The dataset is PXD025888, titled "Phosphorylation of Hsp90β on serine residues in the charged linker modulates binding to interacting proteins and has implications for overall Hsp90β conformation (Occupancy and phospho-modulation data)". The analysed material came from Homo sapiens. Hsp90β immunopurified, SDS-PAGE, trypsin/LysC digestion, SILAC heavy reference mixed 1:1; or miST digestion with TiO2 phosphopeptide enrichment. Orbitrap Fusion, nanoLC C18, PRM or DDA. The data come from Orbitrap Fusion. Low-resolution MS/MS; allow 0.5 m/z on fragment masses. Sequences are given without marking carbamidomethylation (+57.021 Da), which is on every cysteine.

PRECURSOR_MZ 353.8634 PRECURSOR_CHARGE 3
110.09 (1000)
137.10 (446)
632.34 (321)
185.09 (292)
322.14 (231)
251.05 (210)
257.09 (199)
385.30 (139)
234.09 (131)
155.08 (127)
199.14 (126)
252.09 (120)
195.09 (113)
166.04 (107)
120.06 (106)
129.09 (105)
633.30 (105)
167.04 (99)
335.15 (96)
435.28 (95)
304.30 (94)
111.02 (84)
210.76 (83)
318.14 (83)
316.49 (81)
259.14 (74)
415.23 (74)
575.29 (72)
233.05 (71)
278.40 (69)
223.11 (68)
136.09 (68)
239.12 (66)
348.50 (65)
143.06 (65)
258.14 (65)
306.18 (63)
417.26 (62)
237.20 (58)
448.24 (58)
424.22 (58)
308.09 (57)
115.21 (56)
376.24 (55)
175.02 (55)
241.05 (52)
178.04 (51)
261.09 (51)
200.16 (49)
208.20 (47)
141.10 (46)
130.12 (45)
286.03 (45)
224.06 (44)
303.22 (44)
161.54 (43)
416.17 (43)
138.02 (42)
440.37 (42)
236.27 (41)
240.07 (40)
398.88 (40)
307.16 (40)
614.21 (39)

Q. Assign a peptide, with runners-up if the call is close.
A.
1) ILHGGM[Oxidation]IHR[Label:13C(6)15N(4)] (prob. 0.98)

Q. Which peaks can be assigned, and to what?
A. 110.09 -> immonium H; 185.09 -> y1; 195.09 -> y4+++; 199.14 -> a2; 304.30 -> b6-H2O++ or y2-H2O; 316.49 -> y8+++; 322.14 -> y2; 435.28 -> y3